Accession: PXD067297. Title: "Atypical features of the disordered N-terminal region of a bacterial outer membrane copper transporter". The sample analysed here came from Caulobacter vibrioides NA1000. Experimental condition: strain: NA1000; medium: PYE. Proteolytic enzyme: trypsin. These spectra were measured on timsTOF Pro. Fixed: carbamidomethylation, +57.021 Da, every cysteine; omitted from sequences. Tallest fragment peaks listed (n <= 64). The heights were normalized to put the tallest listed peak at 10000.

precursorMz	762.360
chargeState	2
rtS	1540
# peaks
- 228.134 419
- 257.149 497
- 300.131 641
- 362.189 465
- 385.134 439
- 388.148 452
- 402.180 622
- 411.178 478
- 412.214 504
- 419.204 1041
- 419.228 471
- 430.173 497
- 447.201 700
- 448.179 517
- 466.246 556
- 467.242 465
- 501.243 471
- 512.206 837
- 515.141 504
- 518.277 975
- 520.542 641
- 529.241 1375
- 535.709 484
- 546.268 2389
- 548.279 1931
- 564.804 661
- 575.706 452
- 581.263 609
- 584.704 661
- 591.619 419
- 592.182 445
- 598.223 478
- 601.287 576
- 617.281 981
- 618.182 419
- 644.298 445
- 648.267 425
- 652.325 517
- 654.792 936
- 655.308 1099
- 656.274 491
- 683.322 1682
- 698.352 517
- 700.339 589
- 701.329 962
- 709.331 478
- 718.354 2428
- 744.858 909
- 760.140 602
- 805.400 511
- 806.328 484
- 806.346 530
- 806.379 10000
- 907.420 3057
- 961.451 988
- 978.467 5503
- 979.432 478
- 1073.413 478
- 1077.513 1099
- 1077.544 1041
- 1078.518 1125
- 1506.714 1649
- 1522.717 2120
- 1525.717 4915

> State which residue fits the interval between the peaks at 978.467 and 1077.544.
The gap equals 99.077 and corresponds to valine (V), which has a residue mass of 99.068.

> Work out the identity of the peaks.
300.131 -> b3, 419.204 -> a4, 419.228 -> int FVAT, 430.173 -> b4-NH3, 447.201 -> b4, 466.246 -> y4, 518.277 -> a5, 529.241 -> b5-NH3, 546.268 -> b5, 581.263 -> y5, 700.339 -> b7-H2O, 701.329 -> b7-NH3, 709.331 -> y7, 718.354 -> b7, 806.379 -> y8, 907.420 -> y9, 961.451 -> y10-NH3, 978.467 -> y10, 1077.544 -> y11

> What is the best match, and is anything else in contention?
ANNFVATPAGN[Deamidated]GAYR
How sure: probable, 95%

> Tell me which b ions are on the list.
b3, b4, b5 and b7.

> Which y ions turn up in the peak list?
y4, y5, y7, y8, y9, y10 and y11.